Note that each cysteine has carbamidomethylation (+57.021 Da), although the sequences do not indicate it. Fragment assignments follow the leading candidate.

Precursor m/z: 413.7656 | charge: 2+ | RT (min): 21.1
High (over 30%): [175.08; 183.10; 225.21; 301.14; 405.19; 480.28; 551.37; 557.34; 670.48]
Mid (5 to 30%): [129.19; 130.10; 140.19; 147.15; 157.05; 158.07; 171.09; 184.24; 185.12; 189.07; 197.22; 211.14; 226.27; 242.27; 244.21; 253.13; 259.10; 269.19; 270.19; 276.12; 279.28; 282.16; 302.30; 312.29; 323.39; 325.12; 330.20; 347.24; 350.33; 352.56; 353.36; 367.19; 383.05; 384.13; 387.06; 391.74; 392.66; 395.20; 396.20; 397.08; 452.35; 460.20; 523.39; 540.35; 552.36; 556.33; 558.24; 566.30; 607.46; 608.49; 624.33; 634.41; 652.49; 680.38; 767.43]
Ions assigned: 175.08 y1 +R; 276.12 y2 +T; 347.24 y3 +A; 460.20 y4 +I; 557.34 y5 +P; 279.28 y5++; 670.48 y6 +L; 270.19 b2 +RL; 367.19 b3 +P; 480.28 b4 +I; 551.37 b5 +A; 652.49 b6 +T; 259.10 y2-NH3; 330.20 y3-NH3; 540.35 y5-NH3; 253.13 b2-NH3; 634.41 b6-H2O; 129.19 a1; 242.27 a2; 405.19 parent-H2O++; 552.36 b5 isotope; 558.24 y5 isotope
Candidate: RLPIATR
Conf.: 0.99
Other contenders: none
Chemical formula: C36H67N13O9; Calculated monoisotopic mass: 825.5185 Da; Bonds covered: 6 of 6; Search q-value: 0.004; Source protein: GTPase-activating protein and VPS9 domain-containing protein 1 (GAPVD1, Q14C86); Location: 477-483; Neutral mass: 825.517 Da; Cleavage: one end was not made by the enzyme; Order taken from the database: none

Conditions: Species sampled: Homo sapiens. Cells lysed in T-PER with sonication, FASP trypsin digestion, high-pH reversed-phase tip fractionation into six fractions; nanoLC C18 80-min gradient on Orbitrap Fusion Lumos, DDA with HCD and ion-trap MS2. The sample: run type: fraction series; strain: HCCLM3; material: cultured cells; health: hepatocellular carcinoma; medium: DMEM with 10% fetal bovine serum; extract: whole-cell lysate tryptic peptides, high-pH reversed-phase fractionated; fraction: 6. The protease here was trypsin. Fragmentation type: HCD. The fragment scans are low resolution (about ±0.5 m/z).